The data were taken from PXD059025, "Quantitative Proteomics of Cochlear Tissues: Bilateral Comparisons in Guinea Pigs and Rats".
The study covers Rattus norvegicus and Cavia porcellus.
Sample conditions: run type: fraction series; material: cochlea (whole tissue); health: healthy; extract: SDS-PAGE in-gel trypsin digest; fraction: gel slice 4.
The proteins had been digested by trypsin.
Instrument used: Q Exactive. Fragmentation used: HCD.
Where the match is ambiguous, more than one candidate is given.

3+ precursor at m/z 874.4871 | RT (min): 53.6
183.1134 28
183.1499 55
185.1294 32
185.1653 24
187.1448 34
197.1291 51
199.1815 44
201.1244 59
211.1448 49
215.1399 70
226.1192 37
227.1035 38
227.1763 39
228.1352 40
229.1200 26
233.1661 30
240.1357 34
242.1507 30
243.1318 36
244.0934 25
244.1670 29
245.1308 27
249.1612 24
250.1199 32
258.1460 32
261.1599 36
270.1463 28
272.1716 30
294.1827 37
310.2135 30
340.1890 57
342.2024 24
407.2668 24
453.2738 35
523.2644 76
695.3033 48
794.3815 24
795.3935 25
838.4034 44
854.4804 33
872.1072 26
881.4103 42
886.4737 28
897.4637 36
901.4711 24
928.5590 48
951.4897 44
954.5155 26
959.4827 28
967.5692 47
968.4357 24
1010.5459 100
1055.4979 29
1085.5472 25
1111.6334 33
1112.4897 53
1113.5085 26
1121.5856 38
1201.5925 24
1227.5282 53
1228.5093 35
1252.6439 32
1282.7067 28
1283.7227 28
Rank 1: IPELIESLDPSTM[Oxidation]LVLANYVLFK
Chance of being right: 90%
Calculated monoisotopic mass: 2620.4074 Da | Precursor mass error: +12.2 ppm | Matched intensity: 19% | Bond coverage: 8 of 22 | Source protein: Serpin family A member 3 (SERPINA3, H0WD53) | Protein positions: 191-213 | Measured neutral mass: 2620.439 Da | Residues the ladder does not order: I1-P2, I5-D9, P10-V15, A17-V20, F22-K23
Annotation: a2 183.1499, b2 211.1448, y2 294.1827, b3 340.1890, y3 407.2668, b4 453.2738, y7 854.4804, y8 967.5692, b9 1010.5459